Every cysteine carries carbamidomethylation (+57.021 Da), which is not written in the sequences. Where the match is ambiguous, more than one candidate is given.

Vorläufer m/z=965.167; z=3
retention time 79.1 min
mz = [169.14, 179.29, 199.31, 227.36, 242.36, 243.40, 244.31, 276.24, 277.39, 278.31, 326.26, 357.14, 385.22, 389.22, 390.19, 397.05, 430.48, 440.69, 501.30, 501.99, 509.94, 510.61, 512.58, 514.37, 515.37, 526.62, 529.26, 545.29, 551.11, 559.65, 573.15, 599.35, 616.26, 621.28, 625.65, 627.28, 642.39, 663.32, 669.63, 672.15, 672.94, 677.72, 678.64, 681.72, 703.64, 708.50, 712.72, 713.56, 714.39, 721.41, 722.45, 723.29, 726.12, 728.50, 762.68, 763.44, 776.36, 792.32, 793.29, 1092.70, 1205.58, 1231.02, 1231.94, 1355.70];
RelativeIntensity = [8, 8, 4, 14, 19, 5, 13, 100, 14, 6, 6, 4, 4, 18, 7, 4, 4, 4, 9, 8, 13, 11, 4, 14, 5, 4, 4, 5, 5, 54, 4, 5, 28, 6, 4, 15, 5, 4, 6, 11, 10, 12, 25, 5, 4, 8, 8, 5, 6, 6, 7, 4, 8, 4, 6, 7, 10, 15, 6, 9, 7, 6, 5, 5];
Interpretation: no confident match
Neutral mass: 2892.479 Da

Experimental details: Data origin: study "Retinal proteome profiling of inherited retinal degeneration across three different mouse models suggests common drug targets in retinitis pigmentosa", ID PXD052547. The biological material was derived from Mus musculus. Proteins were digested with trypsin. Spectra from Orbitrap Fusion Lumos, fragmentation method HCD. MS2 resolution: low (0.5 m/z tolerance).